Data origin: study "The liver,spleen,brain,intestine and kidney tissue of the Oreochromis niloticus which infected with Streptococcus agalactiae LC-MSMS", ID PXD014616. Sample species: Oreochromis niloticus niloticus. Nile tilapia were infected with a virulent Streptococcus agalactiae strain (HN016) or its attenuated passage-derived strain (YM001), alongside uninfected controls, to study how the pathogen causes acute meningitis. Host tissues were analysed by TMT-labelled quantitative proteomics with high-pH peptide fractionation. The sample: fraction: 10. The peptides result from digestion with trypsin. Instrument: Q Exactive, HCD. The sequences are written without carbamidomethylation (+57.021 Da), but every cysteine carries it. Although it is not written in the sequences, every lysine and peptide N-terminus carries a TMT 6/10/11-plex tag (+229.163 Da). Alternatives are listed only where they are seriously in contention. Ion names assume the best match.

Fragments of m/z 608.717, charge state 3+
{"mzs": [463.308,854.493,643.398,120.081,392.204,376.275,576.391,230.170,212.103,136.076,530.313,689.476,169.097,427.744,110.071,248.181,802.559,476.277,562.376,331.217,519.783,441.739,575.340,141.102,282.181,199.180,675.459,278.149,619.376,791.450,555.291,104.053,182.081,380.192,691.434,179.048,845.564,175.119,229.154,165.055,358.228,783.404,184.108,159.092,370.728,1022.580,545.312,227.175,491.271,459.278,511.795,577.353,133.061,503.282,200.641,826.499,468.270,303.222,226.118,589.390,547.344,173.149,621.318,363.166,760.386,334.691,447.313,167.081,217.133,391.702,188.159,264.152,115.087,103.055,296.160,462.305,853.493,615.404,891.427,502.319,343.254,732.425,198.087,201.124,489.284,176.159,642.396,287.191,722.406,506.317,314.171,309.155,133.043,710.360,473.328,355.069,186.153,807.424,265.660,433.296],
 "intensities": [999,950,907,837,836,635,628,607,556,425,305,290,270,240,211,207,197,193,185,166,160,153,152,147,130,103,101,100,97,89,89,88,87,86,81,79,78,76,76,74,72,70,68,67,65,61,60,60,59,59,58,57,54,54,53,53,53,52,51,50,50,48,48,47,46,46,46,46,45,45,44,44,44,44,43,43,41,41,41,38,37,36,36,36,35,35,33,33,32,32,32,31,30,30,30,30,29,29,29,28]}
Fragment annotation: whole tag 230.170 | internal ALP 282.181 | internal PNP 309.155 | b1 358.228 | y1 376.275 | internal PNPA 380.192 | b2 459.278 | y2 463.308 | a3 502.319 | b3 530.313 | y3 576.391 | a4 615.404 | b4 643.398 | y4 689.476 | y5 802.559 | a6 826.499 | b6 854.493 | b8 1022.580
Candidate peptides:
* QTALPNPALILSK - 0.99
Mods: only the fixed ones
Elemental formula: C78[13C]8H148N18[15N]2O22
Monoisotopic mass: 1823.1286 Da
Explained intensity: 42%
Cleavages seen: 10 of 12
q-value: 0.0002
Source protein: NADH dehydrogenase [ubiquinone] 1 beta subcomplex subunit 10 (NDUFB10, I3KKS0)
Location: 23-35
Neutral mass: 1823.129 Da